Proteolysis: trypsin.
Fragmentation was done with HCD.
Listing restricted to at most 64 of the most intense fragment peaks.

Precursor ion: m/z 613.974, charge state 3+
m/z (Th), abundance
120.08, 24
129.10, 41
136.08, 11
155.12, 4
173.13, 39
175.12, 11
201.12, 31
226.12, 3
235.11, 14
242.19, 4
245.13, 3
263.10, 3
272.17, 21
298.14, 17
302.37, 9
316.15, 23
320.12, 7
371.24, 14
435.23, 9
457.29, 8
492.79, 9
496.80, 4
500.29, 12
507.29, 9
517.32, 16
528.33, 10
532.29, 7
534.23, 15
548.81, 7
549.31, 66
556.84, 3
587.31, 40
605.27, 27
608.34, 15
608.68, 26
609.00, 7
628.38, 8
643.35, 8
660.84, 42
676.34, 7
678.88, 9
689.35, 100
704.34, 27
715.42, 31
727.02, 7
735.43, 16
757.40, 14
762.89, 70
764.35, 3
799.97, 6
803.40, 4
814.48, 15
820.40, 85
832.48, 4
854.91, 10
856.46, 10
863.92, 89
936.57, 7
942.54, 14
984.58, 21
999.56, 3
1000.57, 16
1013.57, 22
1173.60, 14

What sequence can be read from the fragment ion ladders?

Given a precursor m/z of 613.974 and a charge of 3+, the neutral mass equals 1838.900 Da.

y fragments, read from the C-terminus, starting with one water and one proton (19.018):
y1 175.12: +156.10 = R
y2 272.17: +97.05 = P
y3 371.24: +99.07 = V
y4 500.29: +129.05 = E
y5 628.38: +128.09 = K
y6 715.42: +87.04 = S
y7 814.48: +99.06 = V
y8 942.54: +128.06 = Q
y9 1013.57: +71.03 = A
y10 1173.60: +160.03 = C(+57.02)
The gap from the last y ion to the whole peptide (MH+) is 666.31, which corresponds to a stretch that the mass alone does not identify

b ions in order from the N-terminus, measured from a proton (1.007):
b2 201.12: +200.11 = a gap that could be L/I + S, or T + V
b3 316.15: +115.03 = D

Joining the ladders at b 316.15 and y 1173.60: 351.16 = a stretch that the mass alone does not identify

So far the sequence reads {200.11}D{351.16}C[Carbamidomethyl]AQVSKEVPR, with masses in place of the unread parts.

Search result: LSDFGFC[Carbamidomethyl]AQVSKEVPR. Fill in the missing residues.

Gap 200.11 -> LS (200.116)
Gap 351.16 -> FGF (351.158)
Calculated mass 1838.899 Da; observed 1838.900 Da.

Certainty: very strong, 99%
Peak identities: y1 at 175.12; y2 at 272.17; y3 at 371.24; y4 at 500.29; y5 at 628.38; y6 at 715.42; y7 at 814.48; y8 at 942.54; y9 at 1013.57; y9++ at 507.29; y10 at 1173.60; y10++ at 587.31; y11++ at 660.84; y12++ at 689.35; y13++ at 762.89; y14++ at 820.40; y15++ at 863.92; b2 at 201.12; b3 at 316.15; y15-H2O++ at 854.91; b3-H2O at 298.14; a2 at 173.13; int. DF-CO at 235.11; int. DF at 263.10; int. DFG at 320.12; immonium F at 120.08